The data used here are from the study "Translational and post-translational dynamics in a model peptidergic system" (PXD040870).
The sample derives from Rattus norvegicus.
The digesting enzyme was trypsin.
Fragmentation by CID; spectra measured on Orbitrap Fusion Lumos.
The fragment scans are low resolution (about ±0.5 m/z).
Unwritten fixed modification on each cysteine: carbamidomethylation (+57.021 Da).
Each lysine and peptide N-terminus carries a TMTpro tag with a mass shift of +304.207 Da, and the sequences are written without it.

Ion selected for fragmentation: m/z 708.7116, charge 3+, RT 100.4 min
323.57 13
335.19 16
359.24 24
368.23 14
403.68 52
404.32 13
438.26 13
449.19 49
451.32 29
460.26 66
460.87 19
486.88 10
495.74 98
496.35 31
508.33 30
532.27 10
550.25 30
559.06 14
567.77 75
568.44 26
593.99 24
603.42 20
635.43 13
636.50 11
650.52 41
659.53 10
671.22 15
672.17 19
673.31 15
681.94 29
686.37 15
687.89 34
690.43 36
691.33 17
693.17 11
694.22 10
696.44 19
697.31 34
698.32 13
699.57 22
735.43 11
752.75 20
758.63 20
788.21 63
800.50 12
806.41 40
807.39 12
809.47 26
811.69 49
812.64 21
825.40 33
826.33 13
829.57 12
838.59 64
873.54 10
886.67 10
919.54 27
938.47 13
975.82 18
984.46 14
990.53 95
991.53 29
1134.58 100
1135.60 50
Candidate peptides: {"SGQSAALAPVLQFTNCR": "secure"}
Calculated mass: 2123.1118 Da
Explained intensity: 55%
Bond coverage: 11 of 16
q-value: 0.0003
Protein match: N-acetylglucosamine-6-phosphate deacetylase (Amdhd2, Q5BJY6)
Location: 3-19
Organism: Rattus norvegicus
Stretches of unproven order: S1-A5, P9-V10
Fragment assignments:
335.19	y2
449.19	y3
486.88	b8-H2O(2+)
495.74	b8(2+)
532.27	y4-H2O
550.25	y4
567.77	y9(2+)
593.99	b10(2+)
603.42	y10(2+)
650.52	b11(2+)
697.31	y5
698.32	y5 13C
735.43	b5
788.21	b13(2+)
806.41	b6
825.40	y6
826.33	y6 13C
829.57	b14-H2O(2+) or y15-H2O(2+)
838.59	y15(2+) or b14(2+)
886.67	b15-H2O(2+)
919.54	b7
938.47	y7
975.82	b16(2+)
990.53	b8
991.53	b8 13C
1134.58	y9
1135.60	y9 13C